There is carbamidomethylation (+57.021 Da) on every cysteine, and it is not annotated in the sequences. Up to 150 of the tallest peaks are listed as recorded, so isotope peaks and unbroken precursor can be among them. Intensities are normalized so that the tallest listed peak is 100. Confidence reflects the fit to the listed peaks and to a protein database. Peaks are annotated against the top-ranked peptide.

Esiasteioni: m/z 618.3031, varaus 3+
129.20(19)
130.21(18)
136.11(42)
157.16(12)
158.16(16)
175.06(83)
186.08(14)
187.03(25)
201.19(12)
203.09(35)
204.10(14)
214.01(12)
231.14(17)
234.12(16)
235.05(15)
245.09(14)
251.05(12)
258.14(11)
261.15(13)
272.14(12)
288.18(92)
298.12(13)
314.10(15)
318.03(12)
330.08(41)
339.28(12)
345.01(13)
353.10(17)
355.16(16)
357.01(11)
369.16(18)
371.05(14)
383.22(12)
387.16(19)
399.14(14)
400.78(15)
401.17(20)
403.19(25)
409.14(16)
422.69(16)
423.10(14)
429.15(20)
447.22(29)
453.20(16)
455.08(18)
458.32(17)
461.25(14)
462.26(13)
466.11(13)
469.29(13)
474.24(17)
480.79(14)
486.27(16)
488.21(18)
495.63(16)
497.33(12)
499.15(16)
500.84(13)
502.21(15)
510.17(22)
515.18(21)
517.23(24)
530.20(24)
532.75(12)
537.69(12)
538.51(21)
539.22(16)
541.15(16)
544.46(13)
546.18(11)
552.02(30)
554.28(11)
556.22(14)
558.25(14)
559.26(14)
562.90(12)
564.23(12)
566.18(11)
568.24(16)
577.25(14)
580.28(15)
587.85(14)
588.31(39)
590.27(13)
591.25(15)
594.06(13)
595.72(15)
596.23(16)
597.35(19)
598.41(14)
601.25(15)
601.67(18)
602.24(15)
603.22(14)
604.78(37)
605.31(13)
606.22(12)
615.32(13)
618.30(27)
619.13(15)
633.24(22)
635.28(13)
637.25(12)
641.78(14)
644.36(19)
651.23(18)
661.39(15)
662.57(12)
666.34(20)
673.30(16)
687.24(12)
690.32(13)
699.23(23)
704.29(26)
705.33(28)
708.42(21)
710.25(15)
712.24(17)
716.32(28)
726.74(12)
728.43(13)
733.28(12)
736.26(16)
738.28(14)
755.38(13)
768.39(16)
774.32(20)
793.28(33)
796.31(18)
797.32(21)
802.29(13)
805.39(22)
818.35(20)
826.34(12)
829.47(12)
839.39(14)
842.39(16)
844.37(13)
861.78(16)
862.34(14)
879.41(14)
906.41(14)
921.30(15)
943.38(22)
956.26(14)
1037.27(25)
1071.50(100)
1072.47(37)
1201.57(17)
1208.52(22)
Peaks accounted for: {"175.06": "y1 +R", "288.18": "y2 +L", "403.19": "y3 +D", "474.24": "y4 +A", "588.31": "y5 +N", "716.32": "y6 +Q", "829.47": "y7 +L", "943.38": "y8 +N", "1071.50": "y10 +GA", "1208.52": "y11 +H", "604.78": "y11²⁺", "661.39": "y12²⁺ +L", "768.39": "y14²⁺ +VD", "203.09": "b2 +MA", "318.03": "b3 +D", "839.39": "b8", "633.24": "b12²⁺", "690.32": "b13²⁺ +N", "399.14": "b4-H2O", "1072.47": "y10+i"}
Best match: MADVDLHGANLQNADLR
P(correct): 99%
PTMs: none; Formula: C76H125N25O27S; Intensity explained: 24%; Cleavages seen: 14 of 16; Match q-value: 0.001; Source protein: Pentapeptide repeat (Tery_3276, Q10ZD6); Precursor neutral mass: 1851.887 Da

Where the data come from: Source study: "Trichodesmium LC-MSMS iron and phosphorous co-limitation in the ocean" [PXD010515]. The sample material stems from Trichodesmium erythraeum IMS101. Experimental condition: strain: IMS101. The protein sample was treated with trypsin for digestion. The mass spectrometer used for acquisition was Orbitrap Fusion. Fragment tolerance: 0.5 m/z.